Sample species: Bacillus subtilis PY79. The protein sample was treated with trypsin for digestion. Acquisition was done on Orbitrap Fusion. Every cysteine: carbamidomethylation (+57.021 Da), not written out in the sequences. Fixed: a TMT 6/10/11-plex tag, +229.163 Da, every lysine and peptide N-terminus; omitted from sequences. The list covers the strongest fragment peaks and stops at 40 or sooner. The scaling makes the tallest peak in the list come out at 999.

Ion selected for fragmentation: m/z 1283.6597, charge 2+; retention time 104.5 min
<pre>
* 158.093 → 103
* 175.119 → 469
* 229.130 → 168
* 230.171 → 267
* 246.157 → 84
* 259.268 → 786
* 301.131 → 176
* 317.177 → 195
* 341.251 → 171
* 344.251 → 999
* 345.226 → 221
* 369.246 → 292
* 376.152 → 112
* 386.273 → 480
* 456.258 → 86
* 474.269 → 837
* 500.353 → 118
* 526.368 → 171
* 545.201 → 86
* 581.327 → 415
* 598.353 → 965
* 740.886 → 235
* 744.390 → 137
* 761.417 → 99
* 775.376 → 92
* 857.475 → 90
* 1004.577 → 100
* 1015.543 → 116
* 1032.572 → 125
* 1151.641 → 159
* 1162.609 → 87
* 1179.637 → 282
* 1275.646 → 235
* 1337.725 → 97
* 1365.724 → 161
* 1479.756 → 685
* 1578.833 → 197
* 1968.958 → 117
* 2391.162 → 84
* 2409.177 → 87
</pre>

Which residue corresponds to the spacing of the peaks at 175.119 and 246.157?
With a residue mass of 71.037, alanine (A) matches the gap of 71.038.

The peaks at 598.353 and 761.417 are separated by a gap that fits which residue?
It works out to 163.064, which fits tyrosine (Y) (residue mass 163.063).

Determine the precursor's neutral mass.
Evaluating 2 × (m/z − 1.00728) gives 2565.305 Da.

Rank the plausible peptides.
1. RPDYISAFWNVVNWDEVAR | 99%

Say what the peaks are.
175.12 y1 | 246.16 y2 | 345.23 y3 | 474.27 y4 | 775.38 y6 | 1968.96 y16 | 386.27 b1 | 598.35 b3 | 761.42 b4 | 1032.57 b7 | 1179.64 b8 | 1365.72 b9 | 1479.76 b10 | 1578.83 b11 | 158.09 y1-NH3 | 229.13 y2-NH3 | 456.26 y4-H2O | 581.33 b3-NH3 | 744.39 b4-NH3 | 857.48 b5-NH3 | 1015.54 b7-NH3 | 1162.61 b8-NH3 | 1004.58 a7 | 1151.64 a8 | 1337.73 a9 | 301.13 internal WN | 376.15 internal PDY | 545.20 internal NWDE | 230.17 intact tag

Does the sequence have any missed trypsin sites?
No, none.

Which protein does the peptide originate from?
Superoxide dismutase [Mn] (sodA, P54375), residues 178 to 196.

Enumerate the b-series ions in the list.
b1, b3, b4, b7, b8, b9, b10 and b11.